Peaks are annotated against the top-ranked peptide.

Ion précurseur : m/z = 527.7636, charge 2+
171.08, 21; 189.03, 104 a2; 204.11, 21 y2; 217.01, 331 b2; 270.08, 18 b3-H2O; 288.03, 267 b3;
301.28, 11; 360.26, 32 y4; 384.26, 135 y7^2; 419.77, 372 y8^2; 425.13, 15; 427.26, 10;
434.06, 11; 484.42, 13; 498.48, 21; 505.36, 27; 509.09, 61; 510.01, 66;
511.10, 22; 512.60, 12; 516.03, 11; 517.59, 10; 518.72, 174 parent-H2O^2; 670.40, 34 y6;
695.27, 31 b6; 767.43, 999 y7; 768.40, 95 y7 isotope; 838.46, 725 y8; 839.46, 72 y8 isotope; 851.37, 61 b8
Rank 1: SEAPFYGVGK
Chance of being right: 99%
Alternatives: none in contention
Mods: none | Calculated monoisotopic mass: 1053.5131 Da | Precursor mass error: -0.4 ppm | Bonds covered: 5 of 9 | Species: Haloferax volcanii | Measured neutral mass: 1053.513 Da | Residues whose order the peaks leave open: S1-E2, F5-Y6, G7-V8, G9-K10

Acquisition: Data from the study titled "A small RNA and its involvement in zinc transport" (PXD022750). Source species: Haloferax volcanii. The digest was prepared with trypsin. Instrument: LTQ Orbitrap Velos; fragmentation: CID. Fragment masses are of low resolution, good to about 0.5 m/z.